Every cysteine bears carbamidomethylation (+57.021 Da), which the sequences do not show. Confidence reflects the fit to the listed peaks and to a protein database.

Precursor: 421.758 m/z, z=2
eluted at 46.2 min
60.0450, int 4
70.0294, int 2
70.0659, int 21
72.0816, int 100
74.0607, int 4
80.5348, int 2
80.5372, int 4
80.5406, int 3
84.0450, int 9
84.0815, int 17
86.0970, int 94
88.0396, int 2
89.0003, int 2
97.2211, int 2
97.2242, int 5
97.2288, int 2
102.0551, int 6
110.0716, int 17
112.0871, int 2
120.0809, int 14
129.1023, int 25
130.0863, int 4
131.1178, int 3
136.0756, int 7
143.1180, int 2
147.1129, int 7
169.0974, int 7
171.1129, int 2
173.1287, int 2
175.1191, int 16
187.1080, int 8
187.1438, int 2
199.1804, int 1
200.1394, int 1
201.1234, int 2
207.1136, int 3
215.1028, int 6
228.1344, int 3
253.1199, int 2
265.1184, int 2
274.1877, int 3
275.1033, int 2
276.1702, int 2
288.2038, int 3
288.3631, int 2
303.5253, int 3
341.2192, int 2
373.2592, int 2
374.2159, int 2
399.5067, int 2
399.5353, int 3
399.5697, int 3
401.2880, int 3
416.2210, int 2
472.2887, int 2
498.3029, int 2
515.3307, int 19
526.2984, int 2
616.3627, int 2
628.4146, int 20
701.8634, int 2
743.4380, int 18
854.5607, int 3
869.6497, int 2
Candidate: VDLNIIR
Estimated confidence: 99%
Formula: C37H67N11O11; Theoretical neutral mass: 841.5022 Da; Backbone bonds with an ion: 6 of 6; Observed mass: 841.501 Da; Residues whose order the peaks leave open: none
Assigned peaks:
72.0816  Imm-V
86.0970  Imm-L/I
88.0396  Imm-D
112.0871  Imm-R-17
175.1191  y1
187.1080  a2
200.1394  int(LN-28)
215.1028  b2
228.1344  int(LN)
288.2038  y2
341.2192  int(LNI)
401.2880  y3
498.3029  y4-17
515.3307  y4
628.4146  y5
743.4380  y6

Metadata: The biological source of the sample is Schistosoma mansoni. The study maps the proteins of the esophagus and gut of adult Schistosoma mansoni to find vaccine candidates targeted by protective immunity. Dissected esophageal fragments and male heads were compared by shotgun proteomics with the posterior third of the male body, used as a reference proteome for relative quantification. Conditions of this sample: material: esophageal fragment; time: adult, 45 days after mouse infection. Proteins were digested with trypsin.